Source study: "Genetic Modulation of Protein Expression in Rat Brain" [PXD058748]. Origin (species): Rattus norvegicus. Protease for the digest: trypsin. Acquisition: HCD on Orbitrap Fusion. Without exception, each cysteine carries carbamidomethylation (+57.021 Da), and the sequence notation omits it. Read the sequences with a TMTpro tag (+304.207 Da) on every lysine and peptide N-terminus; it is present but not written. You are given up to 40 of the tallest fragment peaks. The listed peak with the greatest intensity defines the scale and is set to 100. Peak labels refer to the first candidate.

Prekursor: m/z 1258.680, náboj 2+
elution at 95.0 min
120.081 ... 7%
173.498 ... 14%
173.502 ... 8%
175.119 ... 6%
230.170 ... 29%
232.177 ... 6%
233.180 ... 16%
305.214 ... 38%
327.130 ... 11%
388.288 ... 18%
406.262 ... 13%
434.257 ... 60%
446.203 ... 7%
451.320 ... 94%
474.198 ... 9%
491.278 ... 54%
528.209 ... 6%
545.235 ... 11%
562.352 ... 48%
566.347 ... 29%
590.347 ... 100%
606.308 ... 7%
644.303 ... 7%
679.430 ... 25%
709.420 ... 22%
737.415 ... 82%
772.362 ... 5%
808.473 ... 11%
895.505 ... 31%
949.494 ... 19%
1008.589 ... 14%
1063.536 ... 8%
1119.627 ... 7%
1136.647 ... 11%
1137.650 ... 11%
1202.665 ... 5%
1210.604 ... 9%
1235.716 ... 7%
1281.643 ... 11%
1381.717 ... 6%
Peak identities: y1 = 451.320; y2 = 566.347; y3 = 679.430; y4 = 808.473; y5 = 895.505; y6 = 1008.589; y7 = 1136.647; y8 = 1235.716; b1 = 434.257; b2 = 491.278; b3 = 590.347; b4 = 737.415; b6 = 949.494; b7 = 1063.536; b8 = 1210.604; b9 = 1281.643; y7-NH3 = 1119.627; a1 = 406.262; a3 = 562.352; a4 = 709.420; internal PDN = 327.130; internal FPDN = 474.198; internal PDNFA = 545.235; internal PDNFAV = 644.303; Imm-F = 120.081; tag ion = 305.214; y7 iso1 = 1137.650
Putative peptide: EGVFPDNFAVQISELDK (prob. 0.99)
Molecular formula: C102[13C]14H180N22[15N]4O35
Theoretical neutral mass: 2515.3456 Da
Share of listed intensity explained: 85%
Bond coverage: 15 of 16
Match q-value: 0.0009